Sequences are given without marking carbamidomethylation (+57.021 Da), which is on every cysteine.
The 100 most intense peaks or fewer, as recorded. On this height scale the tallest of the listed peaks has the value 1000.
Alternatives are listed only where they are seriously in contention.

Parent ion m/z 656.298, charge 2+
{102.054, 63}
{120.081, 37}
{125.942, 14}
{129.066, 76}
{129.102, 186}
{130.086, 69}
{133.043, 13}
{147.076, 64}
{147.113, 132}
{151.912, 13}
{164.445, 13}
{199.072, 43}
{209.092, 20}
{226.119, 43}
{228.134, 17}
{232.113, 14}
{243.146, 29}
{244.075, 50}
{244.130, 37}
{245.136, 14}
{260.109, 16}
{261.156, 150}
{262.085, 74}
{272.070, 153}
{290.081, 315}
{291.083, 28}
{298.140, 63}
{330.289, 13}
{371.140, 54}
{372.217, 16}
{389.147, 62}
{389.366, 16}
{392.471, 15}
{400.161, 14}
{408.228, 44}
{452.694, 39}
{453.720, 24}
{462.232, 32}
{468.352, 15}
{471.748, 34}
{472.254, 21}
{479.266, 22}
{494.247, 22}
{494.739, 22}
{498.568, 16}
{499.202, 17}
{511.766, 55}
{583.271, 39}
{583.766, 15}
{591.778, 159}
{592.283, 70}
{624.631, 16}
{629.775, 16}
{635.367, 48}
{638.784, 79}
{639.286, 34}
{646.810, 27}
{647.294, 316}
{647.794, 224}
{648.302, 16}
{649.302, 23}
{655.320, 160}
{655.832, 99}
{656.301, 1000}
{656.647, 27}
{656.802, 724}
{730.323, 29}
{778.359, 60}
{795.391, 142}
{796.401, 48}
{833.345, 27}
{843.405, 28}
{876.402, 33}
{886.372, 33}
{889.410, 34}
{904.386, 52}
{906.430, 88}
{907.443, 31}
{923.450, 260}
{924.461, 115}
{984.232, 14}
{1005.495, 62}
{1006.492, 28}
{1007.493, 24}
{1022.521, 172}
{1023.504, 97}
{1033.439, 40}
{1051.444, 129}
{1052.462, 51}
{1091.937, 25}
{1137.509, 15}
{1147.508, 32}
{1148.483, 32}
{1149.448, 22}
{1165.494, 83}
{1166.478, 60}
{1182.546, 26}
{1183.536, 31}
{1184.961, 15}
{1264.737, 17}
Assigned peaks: 147.113 -> y1 +K | 261.156 -> y2 +N | 408.228 -> y3 +F | 479.266 -> y4 +A | 635.367 -> y5 +R | 795.391 -> y6 +C | 923.450 -> y7 +Q | 462.232 -> y7++ | 1022.521 -> y8 +V | 511.766 -> y8++ | 1182.546 -> y9 +C | 591.778 -> y9++ | 290.081 -> b2 +EC | 389.147 -> b3 +V | 833.345 -> b6 +QCR | 904.386 -> b7 +A | 452.694 -> b7++ | 1051.444 -> b8 +F | 1165.494 -> b9 +N | 129.102 -> y1-H2O | 130.086 -> y1-NH3 | 243.146 -> y2-H2O | 244.130 -> y2-NH3 | 778.359 -> y6-NH3 | 906.430 -> y7-NH3 | 453.720 -> y7-NH3++ | 1005.495 -> y8-NH3 | 583.271 -> y9-NH3++ | 272.070 -> b2-H2O | 371.140 -> b3-H2O | 499.202 -> b4-H2O | 886.372 -> b7-H2O | 1033.439 -> b8-H2O | 1148.483 -> b9-NH3 | 102.054 -> a1 | 262.085 -> a2 | 647.294 -> precursor-H2O++ | 656.301 -> precursor++ | 228.134 -> int(VQ) | 232.113 -> int(CV-CO) | 260.109 -> int(CV) | 120.081 -> immonium F | 133.043 -> immonium C(cam) | 245.136 -> y2-NH3 isotope | 291.083 -> b2 isotope | 592.283 -> y9++ isotope | 647.794 -> precursor-H2O++ isotope | 648.302 -> precursor-H2O++ 2nd isotope | 656.802 -> precursor++ isotope | 796.401 -> y6 isotope | 924.461 -> y7 isotope | 1006.492 -> y8-NH3 isotope | 1007.493 -> y8-NH3 2nd isotope
Best match: ECVQCRAFNK
Chance of being right: 0.99
Modifications: only the fixed ones; Monoisotopic mass: 1310.5860 Da; Explained intensity: 78%; From protein: Integrin beta-1 (ITGB1, P05556); Residues: 645-654; Species: Homo sapiens; Order taken from the database: none

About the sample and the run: The sample originates from Homo sapiens. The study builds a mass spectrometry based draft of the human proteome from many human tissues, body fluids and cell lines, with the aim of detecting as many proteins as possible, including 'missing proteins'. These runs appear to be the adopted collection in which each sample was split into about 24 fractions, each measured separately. The digestion used trypsin. Precursor fragmentation: HCD.